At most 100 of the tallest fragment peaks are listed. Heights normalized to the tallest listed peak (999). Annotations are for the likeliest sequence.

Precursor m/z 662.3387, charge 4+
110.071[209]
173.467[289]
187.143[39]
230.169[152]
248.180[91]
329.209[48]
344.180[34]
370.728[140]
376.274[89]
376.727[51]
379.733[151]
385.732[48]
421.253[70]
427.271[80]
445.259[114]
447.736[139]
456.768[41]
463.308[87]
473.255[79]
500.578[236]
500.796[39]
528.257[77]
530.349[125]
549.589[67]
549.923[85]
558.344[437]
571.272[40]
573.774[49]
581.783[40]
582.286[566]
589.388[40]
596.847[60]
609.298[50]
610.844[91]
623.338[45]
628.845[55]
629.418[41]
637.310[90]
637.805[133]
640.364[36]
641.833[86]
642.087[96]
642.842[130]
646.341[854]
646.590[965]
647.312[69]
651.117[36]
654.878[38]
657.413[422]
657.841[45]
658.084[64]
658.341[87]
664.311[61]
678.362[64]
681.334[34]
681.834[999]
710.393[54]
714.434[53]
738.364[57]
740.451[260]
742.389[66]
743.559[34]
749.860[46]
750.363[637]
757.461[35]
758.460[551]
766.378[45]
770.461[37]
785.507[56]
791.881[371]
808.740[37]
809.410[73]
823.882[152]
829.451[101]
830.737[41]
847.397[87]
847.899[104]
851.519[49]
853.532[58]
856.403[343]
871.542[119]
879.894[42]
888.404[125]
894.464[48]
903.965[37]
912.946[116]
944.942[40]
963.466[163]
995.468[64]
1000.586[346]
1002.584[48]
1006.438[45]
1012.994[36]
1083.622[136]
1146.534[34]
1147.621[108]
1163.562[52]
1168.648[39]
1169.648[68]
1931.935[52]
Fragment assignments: 681.834 (y10++), 646.590 (p-CH4SO++++ M+1), 646.341 (p-CH4SO++++), 750.363 (y11++), 582.286 (y8++), 758.460 (b6), 558.344 (b4), 657.413 (b5), 791.881 (y12-CH4SO++), 1000.586 (b8), 856.403 (y13-CH4SO++), 740.451 (b6-H2O), 500.578 (y11+++), 110.071 (imm H), 963.466 (y15-CH4SO++), 230.169 (intact tag), 823.882 (y12++), 447.736 (y5++), 1083.622 (b9-CH4SO), 637.805 (y9-NH3++), 642.842 (b10++), 888.404 (y13++), 530.349 (a4), 871.542 (b7), 912.946 (y14-CH4SO++), 445.259 (b3), 1147.621 (b9), 637.310 (y9-H2O++), 376.274 (y1), 463.308 (y2), 549.923 (y12+++ M+1), 549.589 (y12+++), 742.389 (b12++), 678.362 (b11++), 995.468 (y15++), 658.084 (p-NH3++++), 853.532 (b7-H2O), 738.364 (y4), 1163.562 (y8), 573.774 (y8-NH3++), 894.464 (y5), 623.338 (y3), 657.841 (p-H2O++++), 879.894 (y13-NH3++), 629.418 (a5), 944.942 (y14++), 1146.534 (y8-NH3), 344.180 (int TIE)
Best match: [+229.1629]-AGSIVTIEM[+15.9949]HAQPGDRDC[+57.0215]SK[+229.1629] - 99%
Mods: a TMT 6/10/11-plex tag on the N-terminus, oxidation on M9, carbamidomethylation on C18 and a TMT 6/10/11-plex tag on K20
Calculated monoisotopic mass: 2645.3307 Da
Bond coverage: 15 of 19
Protein match: lytic cellulose monooxygenase (C4-dehydrogenating) (CTHT_0022130, G0S408)
Residues: 72-91
Taxon: Chaetomium thermophilum
Observed mass: 2645.326 Da

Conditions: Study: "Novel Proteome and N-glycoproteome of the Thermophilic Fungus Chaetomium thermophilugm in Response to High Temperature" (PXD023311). The sample was taken from Thermochaetoides thermophila. The sample: strain: CGMCC 3.17990; material: mycelium; medium: CCM medium; time: 3 days growth; temperature: 30, 50 and 55 °C mixed in one TMT set; fraction: 1. Protein cleavage by trypsin. The mass spectrometer used was Q Exactive Plus, with HCD as the fragmentation method.